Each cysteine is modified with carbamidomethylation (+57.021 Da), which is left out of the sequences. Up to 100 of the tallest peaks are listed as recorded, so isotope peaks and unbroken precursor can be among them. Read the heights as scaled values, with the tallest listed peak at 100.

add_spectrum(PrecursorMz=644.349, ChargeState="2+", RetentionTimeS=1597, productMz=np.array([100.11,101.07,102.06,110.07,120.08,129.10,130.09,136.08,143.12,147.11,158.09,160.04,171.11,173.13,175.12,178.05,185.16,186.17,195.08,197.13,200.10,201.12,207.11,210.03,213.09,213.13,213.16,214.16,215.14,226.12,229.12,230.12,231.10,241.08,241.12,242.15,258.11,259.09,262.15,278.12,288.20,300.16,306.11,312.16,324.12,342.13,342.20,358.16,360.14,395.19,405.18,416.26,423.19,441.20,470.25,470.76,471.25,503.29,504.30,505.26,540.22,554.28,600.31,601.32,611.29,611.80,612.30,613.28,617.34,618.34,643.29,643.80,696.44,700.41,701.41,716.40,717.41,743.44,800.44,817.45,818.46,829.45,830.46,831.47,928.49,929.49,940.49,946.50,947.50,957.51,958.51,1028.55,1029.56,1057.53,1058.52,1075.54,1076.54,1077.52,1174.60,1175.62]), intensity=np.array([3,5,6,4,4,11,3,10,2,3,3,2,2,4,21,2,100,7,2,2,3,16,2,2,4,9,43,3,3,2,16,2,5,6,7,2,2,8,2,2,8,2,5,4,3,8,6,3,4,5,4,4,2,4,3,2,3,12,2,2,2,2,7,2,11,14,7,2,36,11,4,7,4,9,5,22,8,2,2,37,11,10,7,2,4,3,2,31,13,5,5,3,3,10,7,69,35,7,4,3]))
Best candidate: LVEETVNSQLR
How sure: secure, 99%
Theoretical neutral mass: 1286.6830 Da | Backbone bonds with an ion: 10 of 10 | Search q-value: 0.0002 | Protein: Eukaryotic translation initiation factor 3 subunit L (LOC104230924, A0A1U7X6P0) | Residues: 339-349 | Measured neutral mass: 1286.683 Da
Peak assignments: 101.07 imm. Q, 102.06 imm. E, 158.09 y(1)-NH3, 173.13 int(TV-CO), 175.12 y(1), 185.16 a(2), 186.17 a(2) isotope, 201.12 int(TV), 213.09 int(ET-H2O), 213.16 b(2), 214.16 b(2) isotope, 229.12 int(VE), 230.12 int(VE) isotope, 231.10 int(ET), 241.08 int(EE-H2O), 242.15 int(QL), 259.09 int(EE), 288.20 y(2), 342.13 int(EET-H2O), 342.20 b(3), 358.16 int(VEE), 360.14 int(EET), 416.26 y(3), 471.25 b(4), 503.29 y(4), 504.30 y(4) isotope, 554.28 b(5)-H2O, 600.31 y(5)-NH3, 601.32 y(5)-NH3 isotope, 617.34 y(5), 618.34 y(5) isotope, 716.40 y(6), 717.41 y(6) isotope, 817.45 y(7), 818.46 y(7) isotope, 928.49 y(8)-H2O, 929.49 y(8)-H2O isotope, 946.50 y(8), 947.50 y(8) isotope, 1057.53 y(9)-H2O, 1075.54 y(9), 1076.54 y(9) isotope, 1174.60 y(10)

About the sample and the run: Material from Nicotiana benthamiana was analysed. Experimental condition: material: leaf GFP affinity capture eluate; extract: GFP-Trap pull-down, in-gel trypsin digest. Proteins were subjected to digestion with trypsin. Instrument of acquisition: Q Exactive.